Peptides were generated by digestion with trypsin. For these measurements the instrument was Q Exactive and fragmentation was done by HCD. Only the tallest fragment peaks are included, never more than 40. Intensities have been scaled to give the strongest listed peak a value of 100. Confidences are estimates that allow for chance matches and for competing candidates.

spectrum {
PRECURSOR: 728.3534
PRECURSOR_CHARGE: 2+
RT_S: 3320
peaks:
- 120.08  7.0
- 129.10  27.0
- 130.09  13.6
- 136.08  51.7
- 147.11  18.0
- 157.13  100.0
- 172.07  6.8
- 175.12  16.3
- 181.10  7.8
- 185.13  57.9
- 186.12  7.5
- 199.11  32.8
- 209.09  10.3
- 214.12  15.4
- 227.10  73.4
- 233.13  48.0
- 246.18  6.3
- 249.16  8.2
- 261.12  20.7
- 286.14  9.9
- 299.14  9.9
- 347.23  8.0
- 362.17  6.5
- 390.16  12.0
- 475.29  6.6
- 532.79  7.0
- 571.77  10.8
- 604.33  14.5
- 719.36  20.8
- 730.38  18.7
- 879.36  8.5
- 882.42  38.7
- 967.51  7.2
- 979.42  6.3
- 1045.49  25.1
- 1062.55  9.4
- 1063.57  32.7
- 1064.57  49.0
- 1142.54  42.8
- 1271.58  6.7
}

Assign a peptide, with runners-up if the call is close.
ALEPYYDEQTVK [almost certain, 99%]

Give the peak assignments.
129.10 = y1-H2O | 130.09 = y1-NH3 | 136.08 = imm. Y | 147.11 = y1 | 157.13 = a2 | 185.13 = b2 | 199.11 = internal EP-CO | 209.09 = internal EP-H2O | 227.10 = internal EP | 233.13 = internal PY-CO | 246.18 = y2 | 261.12 = internal PY | 347.23 = y3 | 390.16 = internal EPY | 475.29 = y4 | 571.77 = y9++ | 604.33 = y5 | 719.36 = y6 | 882.42 = y7 | 1045.49 = y8 | 1142.54 = y9 | 1271.58 = y10

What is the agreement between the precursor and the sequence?
The m/z should be 728.3537 in theory, so the error is -0.5 ppm.

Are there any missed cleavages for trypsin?
Missed cleavages: none.

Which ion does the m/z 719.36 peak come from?
Identity of m/z 719.36: y6 - the last 6 residues (DEQTVK), charge 1+.